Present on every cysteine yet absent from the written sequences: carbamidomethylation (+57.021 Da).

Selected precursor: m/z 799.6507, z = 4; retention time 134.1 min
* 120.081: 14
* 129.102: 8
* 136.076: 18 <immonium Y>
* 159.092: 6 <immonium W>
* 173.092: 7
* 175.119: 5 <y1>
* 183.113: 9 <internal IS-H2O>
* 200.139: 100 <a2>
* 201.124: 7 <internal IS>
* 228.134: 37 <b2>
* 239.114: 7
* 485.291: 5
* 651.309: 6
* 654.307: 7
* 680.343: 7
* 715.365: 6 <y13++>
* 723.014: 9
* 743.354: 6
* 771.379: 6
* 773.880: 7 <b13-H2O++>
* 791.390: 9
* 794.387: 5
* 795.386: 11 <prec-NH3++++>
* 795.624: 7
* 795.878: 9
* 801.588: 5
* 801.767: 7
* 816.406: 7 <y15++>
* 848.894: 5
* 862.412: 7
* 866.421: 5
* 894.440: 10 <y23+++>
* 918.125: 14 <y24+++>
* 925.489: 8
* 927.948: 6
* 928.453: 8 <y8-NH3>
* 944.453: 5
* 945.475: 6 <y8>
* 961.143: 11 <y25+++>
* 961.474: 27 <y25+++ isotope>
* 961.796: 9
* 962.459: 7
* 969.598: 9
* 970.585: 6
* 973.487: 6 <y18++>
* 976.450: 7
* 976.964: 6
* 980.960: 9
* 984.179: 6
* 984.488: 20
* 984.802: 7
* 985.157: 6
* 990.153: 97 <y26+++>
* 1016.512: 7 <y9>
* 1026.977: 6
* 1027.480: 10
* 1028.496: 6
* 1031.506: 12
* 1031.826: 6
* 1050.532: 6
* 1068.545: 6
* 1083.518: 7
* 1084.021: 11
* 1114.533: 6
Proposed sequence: NISEAEEWYKSKVSDLTQAANKN[Deamidated]NDALR
Certainty: 40%
Could also be: NISEAEEWYKSKVSDLTQAANKNN[Deamidated]DALR - 30%; NISEAEEWYKSKVSDLTQAAN[Deamidated]KNNDALR - 20%
Source protein: Desmin (DES, P17661)
Protein positions: 288-315
Protein's organism: Homo sapiens

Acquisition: The sample was taken from Homo sapiens. The sample: material: FFPE prostate tissue; extract: whole cell protein extract; method: super-SILAC spike-in, SAX fractionation, Q Exactive. Digested with trypsin. Which fragmentation method? HCD.